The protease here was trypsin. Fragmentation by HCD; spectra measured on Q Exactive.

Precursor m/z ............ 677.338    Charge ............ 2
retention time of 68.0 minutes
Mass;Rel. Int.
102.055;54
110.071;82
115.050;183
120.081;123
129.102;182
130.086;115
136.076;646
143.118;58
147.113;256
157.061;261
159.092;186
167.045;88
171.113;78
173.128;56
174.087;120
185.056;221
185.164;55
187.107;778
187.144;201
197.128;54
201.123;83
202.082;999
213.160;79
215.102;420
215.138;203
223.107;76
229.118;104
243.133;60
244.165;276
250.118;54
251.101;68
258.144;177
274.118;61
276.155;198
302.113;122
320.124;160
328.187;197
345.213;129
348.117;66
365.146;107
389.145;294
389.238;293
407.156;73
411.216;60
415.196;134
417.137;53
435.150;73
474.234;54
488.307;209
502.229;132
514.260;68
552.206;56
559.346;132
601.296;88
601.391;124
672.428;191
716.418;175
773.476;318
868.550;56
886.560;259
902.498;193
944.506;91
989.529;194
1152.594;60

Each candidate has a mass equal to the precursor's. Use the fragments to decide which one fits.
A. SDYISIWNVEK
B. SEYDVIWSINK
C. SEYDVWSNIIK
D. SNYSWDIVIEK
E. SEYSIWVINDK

Answer: D (SNYSWDIVIEK).

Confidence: 99%
Labelled peaks:
102.055 immonium E
129.102 y1-H2O
130.086 y1-NH3
136.076 immonium Y
147.113 y1
159.092 immonium W
174.087 a2
185.056 b2-NH3
185.164 internal-IV-CO
201.123 internal-DI-CO
202.082 b2
213.160 internal-IV
215.138 internal-IE-CO
223.107 internal-YS-CO
229.118 internal-DI
243.133 internal-IE
251.101 internal-YS
258.144 y2-H2O
274.118 internal-SW
276.155 y2
302.113 internal-WD
328.187 internal-DIV
348.117 b3-NH3
365.146 b3
389.145 internal-SWD
389.238 y3
415.196 internal-WDI
435.150 b4-NH3
488.307 y4
502.229 internal-SWDI
552.206 internal-YSWD
601.391 y5
716.418 y6
902.498 y7
989.529 y8
1152.594 y9